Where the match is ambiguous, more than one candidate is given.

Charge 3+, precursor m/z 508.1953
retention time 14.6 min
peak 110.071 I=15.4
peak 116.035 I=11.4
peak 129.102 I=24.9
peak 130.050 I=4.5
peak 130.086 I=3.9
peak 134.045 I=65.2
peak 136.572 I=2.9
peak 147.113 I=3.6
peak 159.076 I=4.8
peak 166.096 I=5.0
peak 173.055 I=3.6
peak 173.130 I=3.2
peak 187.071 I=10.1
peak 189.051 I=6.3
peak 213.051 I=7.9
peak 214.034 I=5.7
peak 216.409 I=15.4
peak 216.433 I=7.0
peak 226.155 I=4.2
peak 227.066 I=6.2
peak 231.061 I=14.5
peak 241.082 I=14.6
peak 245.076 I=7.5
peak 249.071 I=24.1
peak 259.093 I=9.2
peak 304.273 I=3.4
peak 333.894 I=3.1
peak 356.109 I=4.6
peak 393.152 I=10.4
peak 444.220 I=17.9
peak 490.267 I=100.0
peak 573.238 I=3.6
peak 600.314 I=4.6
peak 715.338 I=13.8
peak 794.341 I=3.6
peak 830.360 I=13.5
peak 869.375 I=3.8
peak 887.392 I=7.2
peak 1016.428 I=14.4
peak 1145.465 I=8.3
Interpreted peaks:
134.045,y1
249.071,y2
600.314,b5
715.338,b6
830.360,b7
887.392,b8
1016.428,b9
1145.465,b10
573.238,b10(2+)
116.035,y1-H2O
231.061,y2-H2O
869.375,b8-H2O
Best candidate: KRDAEDDGEEEDD
Certainty: 99%
Next best: -
Mass error: -4.1 ppm
Explained intensity: 37%
Bond coverage: 8 of 12
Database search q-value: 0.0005
From protein: Acidic leucine-rich nuclear phosphoprotein 32 family member E (ANP32E, Q9BTT0)
Position in protein: 256-268

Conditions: Source species: Homo sapiens. Experimental condition: material: activated CD4+ T cells; clinical group: healthy; extract: anti-V5 immunoprecipitation, in-gel tryptic digest. Enzyme used for proteolysis: trypsin. Note that the data were acquired on Q Exactive HF with HCD fragmentation.